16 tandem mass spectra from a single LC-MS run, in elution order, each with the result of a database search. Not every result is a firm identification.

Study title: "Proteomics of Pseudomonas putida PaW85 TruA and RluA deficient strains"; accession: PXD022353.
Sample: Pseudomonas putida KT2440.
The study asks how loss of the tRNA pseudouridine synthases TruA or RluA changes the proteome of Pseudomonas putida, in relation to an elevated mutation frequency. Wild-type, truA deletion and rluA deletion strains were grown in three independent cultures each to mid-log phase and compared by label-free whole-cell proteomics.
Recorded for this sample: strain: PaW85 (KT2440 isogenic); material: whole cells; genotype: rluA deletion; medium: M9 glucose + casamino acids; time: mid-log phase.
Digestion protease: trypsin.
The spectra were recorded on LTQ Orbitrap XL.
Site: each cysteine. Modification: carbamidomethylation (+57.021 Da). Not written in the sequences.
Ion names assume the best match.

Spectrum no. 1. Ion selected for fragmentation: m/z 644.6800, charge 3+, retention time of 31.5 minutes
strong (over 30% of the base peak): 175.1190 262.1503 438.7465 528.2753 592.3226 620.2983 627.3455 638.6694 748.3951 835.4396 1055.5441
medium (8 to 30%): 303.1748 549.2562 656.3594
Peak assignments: no ion series assigned
Possible sequences: no confident match

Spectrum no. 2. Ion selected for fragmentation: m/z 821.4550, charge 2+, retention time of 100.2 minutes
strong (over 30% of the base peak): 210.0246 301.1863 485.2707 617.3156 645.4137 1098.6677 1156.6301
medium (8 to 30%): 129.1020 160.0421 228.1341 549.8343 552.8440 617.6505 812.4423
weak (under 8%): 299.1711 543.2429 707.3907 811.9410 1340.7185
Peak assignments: y3 +PGK (301.1863) | y5 +PS (485.2707) | y10 (1098.6677) | y10^2+ (549.8343) | y13^2+ +AED (707.3907) | b2 +IN (228.1341) | b3 +A (299.1711) | b5 +ED (543.2429) | b10 (1156.6301) | b12 +PS (1340.7185) | y1-H2O (129.1020) | prec-H2O^2+ (811.9410) | prec-NH3^2+ (812.4423)
Possible sequences:
1. INAEDPKKFIPSPGK picked at isotope +1 (probable)
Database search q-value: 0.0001

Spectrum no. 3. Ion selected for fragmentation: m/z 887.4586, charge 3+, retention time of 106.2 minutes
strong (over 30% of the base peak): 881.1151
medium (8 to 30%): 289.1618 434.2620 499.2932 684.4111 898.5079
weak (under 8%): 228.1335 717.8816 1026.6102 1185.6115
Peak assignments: y2 +NR (289.1618) | y13^2+ (717.8816) | b3 +GAV (228.1335) | b24^2+ (1185.6115) | prec-NH3^3+ (881.1151)
Possible sequences:
1. GAVVQIGNAQQASDKSLAEM[+15.9949]GKLGNR picked at isotope +2 (possible)

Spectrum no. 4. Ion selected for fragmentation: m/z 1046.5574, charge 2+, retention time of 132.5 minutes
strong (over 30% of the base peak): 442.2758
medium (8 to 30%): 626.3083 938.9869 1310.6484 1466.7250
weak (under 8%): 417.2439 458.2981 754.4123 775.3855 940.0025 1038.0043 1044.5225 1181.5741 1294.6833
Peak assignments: y3 +LER (417.2439) | y9 (1044.5225) | y10 +H (1181.5741) | y11 +I (1294.6833) | y17^2+ (938.9869)
Possible sequences:
1. TIPSEGLVIHPTTEQALER picked at isotope +1 (probable)
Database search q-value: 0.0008

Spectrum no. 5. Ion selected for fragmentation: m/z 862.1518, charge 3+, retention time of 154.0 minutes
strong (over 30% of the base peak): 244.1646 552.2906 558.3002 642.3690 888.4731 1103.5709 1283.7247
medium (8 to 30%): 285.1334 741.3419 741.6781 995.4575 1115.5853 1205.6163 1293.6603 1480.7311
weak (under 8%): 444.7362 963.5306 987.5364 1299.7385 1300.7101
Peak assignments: y13 (1283.7247) | y13^2+ (642.3690) | b10 (888.4731) | b10^2+ (444.7362) | b11 +V (987.5364) | b12 +Q (1115.5853) | b12^2+ (558.3002) | b14 +LA (1299.7385) | b24-H2O^2+ (1103.5709)
Possible sequences:
1. LNGHPAVAGAVQLAPGANAIQTATLVK picked at isotope +2 (possible)

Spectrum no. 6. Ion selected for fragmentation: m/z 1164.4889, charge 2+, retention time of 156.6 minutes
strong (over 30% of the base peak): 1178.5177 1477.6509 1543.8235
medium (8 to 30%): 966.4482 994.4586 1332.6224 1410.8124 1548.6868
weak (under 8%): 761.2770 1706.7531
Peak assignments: y8 (966.4482) | y10 +PD (1178.5177) | y13 +PAM (1477.6509) | y14 +A (1548.6868) | y16 +SA (1706.7531) | b8-H2O (761.2770)
Possible sequences:
1. DSSEMASAAPAMPDGEWQAYGR picked at isotope +1 (possible)

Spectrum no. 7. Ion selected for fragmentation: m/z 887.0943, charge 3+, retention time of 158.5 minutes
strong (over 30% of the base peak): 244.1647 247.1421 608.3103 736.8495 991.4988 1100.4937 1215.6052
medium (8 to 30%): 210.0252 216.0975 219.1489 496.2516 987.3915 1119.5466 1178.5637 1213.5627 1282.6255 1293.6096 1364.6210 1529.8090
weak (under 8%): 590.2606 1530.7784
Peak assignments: y9 (991.4988) | y9^2+ (496.2516) | y10 +Q (1119.5466) | y11 +Y (1282.6255) | b8 (987.3915) | b9 +I (1100.4937) | b10 +L (1213.5627)
Possible sequences:
1. HAMEQNEFILYYQPQFSGDGKR picked at isotope +1 (probable)
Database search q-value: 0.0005

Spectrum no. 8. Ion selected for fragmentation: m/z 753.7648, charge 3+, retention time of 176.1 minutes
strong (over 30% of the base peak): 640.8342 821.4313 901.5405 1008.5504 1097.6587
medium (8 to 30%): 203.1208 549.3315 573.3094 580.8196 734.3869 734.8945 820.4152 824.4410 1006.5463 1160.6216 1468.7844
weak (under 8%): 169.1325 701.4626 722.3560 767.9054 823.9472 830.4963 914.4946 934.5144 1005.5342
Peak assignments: y7 (701.4626) | y8 +E (830.4963) | y9 +A (901.5405) | y11 +PV (1097.6587) | y11^2+ (549.3315) | y19^2+ (1008.5504) | b10 (1160.6216) | b10^2+ (580.8196) | b17^2+ (914.4946)
Possible sequences:
1. KIVSFNLDKDPVAEGTLLGIK picked at isotope +2 (probable)
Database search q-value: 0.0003

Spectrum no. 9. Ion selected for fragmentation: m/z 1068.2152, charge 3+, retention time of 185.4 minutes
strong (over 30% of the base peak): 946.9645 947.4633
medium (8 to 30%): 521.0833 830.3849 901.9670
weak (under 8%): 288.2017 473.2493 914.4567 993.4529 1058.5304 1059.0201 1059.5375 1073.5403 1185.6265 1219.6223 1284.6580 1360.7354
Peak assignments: y2 +LR (288.2017) | y10 (1185.6265) | y11 +V (1284.6580) | b11 (1219.6223)
Possible sequences:
1. RHTSFSAVFVSPEIDDKVEIEINPSDLR picked at isotope +2 (possible)

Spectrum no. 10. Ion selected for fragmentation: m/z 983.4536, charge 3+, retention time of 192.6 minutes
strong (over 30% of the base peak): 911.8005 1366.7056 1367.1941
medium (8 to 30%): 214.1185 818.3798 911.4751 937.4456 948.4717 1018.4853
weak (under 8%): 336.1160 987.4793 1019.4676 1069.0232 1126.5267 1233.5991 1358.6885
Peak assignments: y18^2+ (937.4456) | b3 +GYD (336.1160)
Possible sequences:
1. GYDFTLDYVGEVAGNLHGGYNDDKTAR picked at isotope +1 (possible)

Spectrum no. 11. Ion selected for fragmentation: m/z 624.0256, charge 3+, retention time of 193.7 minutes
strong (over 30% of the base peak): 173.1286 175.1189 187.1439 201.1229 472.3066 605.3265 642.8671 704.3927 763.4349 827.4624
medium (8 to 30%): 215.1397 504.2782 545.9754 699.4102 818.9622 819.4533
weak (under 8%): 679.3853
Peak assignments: y1 +R (175.1189) | y8^2+ (472.3066) | y11^2+ +PED (642.8671) | y12^2+ +L (699.4102) | y13^2+ +Q (763.4349) | y14^2+ +Q (827.4624) | b2 +TI (215.1397) | y14-NH3^2+ (818.9622) | a2 (187.1439)
Possible sequences:
1. TIQQLPEDLRTALTLR picked at isotope +2 (probable)
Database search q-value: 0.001

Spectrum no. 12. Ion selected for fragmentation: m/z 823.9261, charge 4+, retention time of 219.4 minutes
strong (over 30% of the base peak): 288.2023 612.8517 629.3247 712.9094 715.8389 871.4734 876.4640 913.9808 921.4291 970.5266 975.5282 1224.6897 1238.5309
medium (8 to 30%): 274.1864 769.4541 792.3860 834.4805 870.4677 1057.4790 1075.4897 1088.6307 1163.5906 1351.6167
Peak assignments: y12 (1224.6897) | y12^2+ (612.8517) | y14^2+ +SL (712.9094) | y15^2+ +L (769.4541) | y17^2+ +CE (913.9808) | y18^2+ +L (970.5266) | b9 (1075.4897) | b10 +Y (1238.5309) | b11 +I (1351.6167) | b9-H2O (1057.4790)
Possible sequences:
1. RFYFASDTSYILCELSLPHGPHVIGVVGR picked at isotope +2 (probable)
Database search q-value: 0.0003

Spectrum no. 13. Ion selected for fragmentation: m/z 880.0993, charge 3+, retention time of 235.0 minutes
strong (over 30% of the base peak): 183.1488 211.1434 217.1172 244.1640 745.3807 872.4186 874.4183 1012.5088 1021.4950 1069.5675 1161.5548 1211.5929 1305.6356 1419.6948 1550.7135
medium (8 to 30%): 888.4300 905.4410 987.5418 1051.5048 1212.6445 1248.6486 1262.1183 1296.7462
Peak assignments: y2 +TP (217.1172) | b16^2+ (905.4410) | b21^2+ (1161.5548)
Possible sequences:
1. AMTDEEIKAVAEFFARPASQEVTP picked at isotope +1 (possible)

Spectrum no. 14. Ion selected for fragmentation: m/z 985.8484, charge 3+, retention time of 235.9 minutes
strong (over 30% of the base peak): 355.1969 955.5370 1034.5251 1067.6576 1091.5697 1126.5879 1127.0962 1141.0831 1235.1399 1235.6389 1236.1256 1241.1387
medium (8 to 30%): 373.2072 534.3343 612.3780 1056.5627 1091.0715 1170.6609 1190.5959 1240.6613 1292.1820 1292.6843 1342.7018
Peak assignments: y6 (612.3780) | y9 +QNT (955.5370) | y11 +SK (1170.6609) | y20^2+ (1091.5697) | y21^2+ +A (1127.0962) | y23^2+ +TD (1235.1399) | b4 (373.2072) | b4-H2O (355.1969) | y23^2+ isotope (1235.6389)
Possible sequences:
1. SAITITDAAHDYLADLLSKQNTPGIGIR picked at isotope +1 (unlikely)

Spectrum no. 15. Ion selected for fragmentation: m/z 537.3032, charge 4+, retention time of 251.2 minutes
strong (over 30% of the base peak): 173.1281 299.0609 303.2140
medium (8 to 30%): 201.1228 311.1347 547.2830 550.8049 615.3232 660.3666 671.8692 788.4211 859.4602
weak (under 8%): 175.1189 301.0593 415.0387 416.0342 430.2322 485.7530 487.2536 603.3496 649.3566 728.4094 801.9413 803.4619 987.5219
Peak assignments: y1 +R (175.1189) | y2 +K (303.2140) | y4 +ED (547.2830) | y5 +L (660.3666) | y6 +Q (788.4211) | y7 +A (859.4602) | y7^2+ (430.2322) | y8 +Q (987.5219) | y9^2+ +L (550.8049) | y10^2+ +E (615.3232) | y11^2+ +I (671.8692) | y12^2+ +L (728.4094) | y13^2+ +F (801.9413) | b2 +SI (201.1228) | b7 (803.4619) | y8-NH3^2+ (485.7530) | a2 (173.1281)
Possible sequences:
1. SIVDKFLIELQAQLEDKR picked at isotope +1 (confident)
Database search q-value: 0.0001

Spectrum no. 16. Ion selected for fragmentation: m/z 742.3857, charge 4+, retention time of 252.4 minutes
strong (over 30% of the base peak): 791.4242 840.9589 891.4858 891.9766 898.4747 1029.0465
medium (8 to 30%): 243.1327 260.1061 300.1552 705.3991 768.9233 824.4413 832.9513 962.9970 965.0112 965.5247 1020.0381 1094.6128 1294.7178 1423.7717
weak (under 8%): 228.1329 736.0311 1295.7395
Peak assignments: y12^2+ (705.3991) | y14^2+ +GD (791.4242) | y15^2+ +V (840.9589) | y16^2+ +T (891.4858) | y17^2+ +F (965.0112) | y19^2+ +GA (1029.0465) | b2 +LN (228.1329) | y19-H2O^2+ (1020.0381)
Possible sequences:
1. LNMGSQYLGAFTVGDQLLWGAAEPLRR picked at isotope +3 (possible)
2. LNMGSQYIGAFTVGDQLLWGAAEPLRR picked at isotope +3 (unlikely)
I/L variants: identical fragment masses.